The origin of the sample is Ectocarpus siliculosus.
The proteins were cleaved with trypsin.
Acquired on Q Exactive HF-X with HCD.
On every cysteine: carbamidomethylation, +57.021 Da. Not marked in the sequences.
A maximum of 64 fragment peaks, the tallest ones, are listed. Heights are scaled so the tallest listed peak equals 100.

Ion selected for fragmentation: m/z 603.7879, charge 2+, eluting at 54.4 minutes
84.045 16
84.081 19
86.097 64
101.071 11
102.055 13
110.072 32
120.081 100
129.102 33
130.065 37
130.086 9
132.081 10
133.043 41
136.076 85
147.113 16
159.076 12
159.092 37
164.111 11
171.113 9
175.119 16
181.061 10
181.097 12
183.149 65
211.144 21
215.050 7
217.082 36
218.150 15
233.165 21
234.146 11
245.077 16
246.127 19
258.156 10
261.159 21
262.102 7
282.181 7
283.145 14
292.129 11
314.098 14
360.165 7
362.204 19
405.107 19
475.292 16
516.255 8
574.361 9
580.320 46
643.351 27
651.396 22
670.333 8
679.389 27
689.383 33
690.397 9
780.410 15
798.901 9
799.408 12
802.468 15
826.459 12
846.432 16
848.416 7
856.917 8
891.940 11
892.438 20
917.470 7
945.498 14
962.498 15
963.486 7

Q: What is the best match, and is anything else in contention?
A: {"DECIDVLGASK": 0.99}

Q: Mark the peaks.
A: immonium L/I 86.097, immonium C(cam) 133.043, a2 217.082, y1-H2O 129.102, y7 689.383, immonium K-NH3 84.081, y4 362.204, b3 405.107, b2 245.077, y5 475.292, y1 147.113, immonium E-H2O 84.045, y8 802.468, y9 962.498, immonium E 102.055, y2 234.146, y6 574.361, y1-NH3 130.086

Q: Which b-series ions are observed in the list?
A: b2 and b3.

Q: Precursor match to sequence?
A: Calculation gives m/z 603.7872, hence an error of +1.2 ppm.